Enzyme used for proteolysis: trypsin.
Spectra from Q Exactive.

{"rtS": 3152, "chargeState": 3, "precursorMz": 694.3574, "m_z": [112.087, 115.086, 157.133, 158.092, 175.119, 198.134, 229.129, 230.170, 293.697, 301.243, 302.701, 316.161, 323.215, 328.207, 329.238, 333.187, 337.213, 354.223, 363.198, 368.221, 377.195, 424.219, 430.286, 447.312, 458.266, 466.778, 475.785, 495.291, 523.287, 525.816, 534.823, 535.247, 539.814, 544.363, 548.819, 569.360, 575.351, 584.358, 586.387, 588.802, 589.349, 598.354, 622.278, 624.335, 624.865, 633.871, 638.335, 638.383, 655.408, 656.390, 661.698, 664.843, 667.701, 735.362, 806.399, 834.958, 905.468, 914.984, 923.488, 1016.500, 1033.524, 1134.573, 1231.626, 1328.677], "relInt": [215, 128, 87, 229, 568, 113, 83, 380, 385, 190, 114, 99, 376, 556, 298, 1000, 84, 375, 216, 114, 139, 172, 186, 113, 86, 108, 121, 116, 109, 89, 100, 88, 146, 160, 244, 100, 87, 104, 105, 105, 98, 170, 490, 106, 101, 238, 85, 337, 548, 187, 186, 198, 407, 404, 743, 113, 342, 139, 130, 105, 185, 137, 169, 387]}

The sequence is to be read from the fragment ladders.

Charge 3+ and m/z 694.3574 put the neutral mass of the precursor at 2080.050 Da.

y series, C-terminal end first, starting from the mass of water plus a proton (19.018):
y1 175.119: +156.101 = R
y3 333.187: +158.068 = a gap (could be A + S, or G + T, in either order)
y5 535.247: +202.060 = a gap (could be A + M, or D + S, in either order)
y6 622.278: +87.031 = S
y7 735.362: +113.084 = L/I
y8 806.399: +71.037 = A
y9 905.468: +99.069 = V
y10 1033.524: +128.056 = Q
y11 1134.573: +101.049 = T
y12 1231.626: +97.053 = P
y13 1328.677: +97.051 = P
From the end of the y ladder to the whole peptide (MH+): 752.38 = residues left unassigned

From the N-terminus, the b series, with one proton (1.007) as its origin:
b1 329.238: +328.231 = V with the terminal +229.16
b2 430.286: +101.048 = T
b3 586.387: +156.101 = R

Joining the ladders at b 586.387 and y 1328.677: 167.00 = S(+79.97)

That gives (+229.16)-VTRS(+79.97)PPTQVALS{202.060}{158.068}R; these steps do not settle the rest. L = Leu or Ile.

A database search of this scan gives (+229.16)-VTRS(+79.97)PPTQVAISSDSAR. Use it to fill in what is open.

The gap of 202.060 is SD, calculated 202.059.
The gap of 158.068 is SA, calculated 158.069.
Whole peptide: calculated 2080.052 Da, measured 2080.050.

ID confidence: near certain, 99%
Labelled peaks:
  175.119 y1+
  333.187 y3+
  535.247 y5+
  622.278 y6+
  735.362 y7+
  806.399 y8+
  905.468 y9+
  1033.524 y10+
  1134.573 y11+
  1231.626 y12+
  1328.677 y13+
  664.843 y13++
  329.238 b1+
  430.286 b2+
  586.387 b3+
  293.697 b3++
  377.195 b4++
  588.802 b8++
  638.335 b9++
  158.092 y1-NH3+
  229.129 y2-NH3+
  316.161 y3-NH3+
  1016.500 y10-NH3+
  569.360 b3-NH3+
  655.408 b4-H3PO4+
  328.207 b4-H3PO4++
  475.785 b7-H3PO4++
  539.814 b8-H3PO4++
  589.349 b9-H3PO4++
  624.865 b10-H3PO4++
  301.243 a1+
  661.698 parent-H3PO4+++
  424.219 int. PPTQ
  523.287 int. PPTQV
  112.087 imm(R-NH3)
  230.170 whole tag